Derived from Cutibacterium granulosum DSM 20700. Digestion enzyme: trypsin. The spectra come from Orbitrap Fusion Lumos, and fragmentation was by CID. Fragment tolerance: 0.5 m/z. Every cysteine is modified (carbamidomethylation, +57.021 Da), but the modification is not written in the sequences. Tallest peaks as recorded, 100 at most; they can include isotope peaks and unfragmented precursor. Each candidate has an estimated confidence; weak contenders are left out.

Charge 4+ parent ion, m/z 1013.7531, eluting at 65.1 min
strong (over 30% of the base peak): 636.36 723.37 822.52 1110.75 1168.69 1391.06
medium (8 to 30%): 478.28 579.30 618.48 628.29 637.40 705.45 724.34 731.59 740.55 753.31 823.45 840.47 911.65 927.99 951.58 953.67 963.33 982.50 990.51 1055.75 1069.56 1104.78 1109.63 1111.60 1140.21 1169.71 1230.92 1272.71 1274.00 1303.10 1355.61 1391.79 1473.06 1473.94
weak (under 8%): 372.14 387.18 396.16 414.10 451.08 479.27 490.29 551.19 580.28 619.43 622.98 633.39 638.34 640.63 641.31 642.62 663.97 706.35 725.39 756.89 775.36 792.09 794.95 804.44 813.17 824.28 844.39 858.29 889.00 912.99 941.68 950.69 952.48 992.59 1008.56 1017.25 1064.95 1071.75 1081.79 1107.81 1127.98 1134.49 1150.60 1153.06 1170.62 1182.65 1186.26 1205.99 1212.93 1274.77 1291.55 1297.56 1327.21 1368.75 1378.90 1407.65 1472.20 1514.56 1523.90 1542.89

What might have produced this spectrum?
SVQVLIDGDKLPITYGAQDISAHDDGAYTGEVSGTMLSK
Probability: 0.98

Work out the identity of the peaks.
- y4, 478.28
- y5, 579.30
- y6, 636.36
- y7, 723.37
- y8, 822.52
- y9, 951.58
- y10, 1008.56
- y11, 1109.63
- y12, 1272.71
- y19^2, 963.33
- b11, 1168.69
- b12^2, 633.39
- b13, 1378.90
- b14^2, 740.55
- b21^2, 1107.81
- b26^2, 1355.61
- b27^2, 1391.06
- b28^2, 1472.20
- b32^3, 1110.75
- b37^3, 1274.00
- y7-H2O, 705.45
- y10-H2O, 990.51
- y4 isotope, 479.27
- y5 isotope, 580.28
- y6 isotope, 637.40
- y7 isotope, 724.34
- y8 isotope, 823.45
- y9 isotope, 952.48
- b11 isotope, 1169.71

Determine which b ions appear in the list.
b11, b12, b13, b14, b21, b26, b27, b28, b32 and b37.

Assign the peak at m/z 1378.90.
Peak at m/z 1378.90, assigned b13: the first 13 residues (SVQVLIDGDKLPI), charge 1+.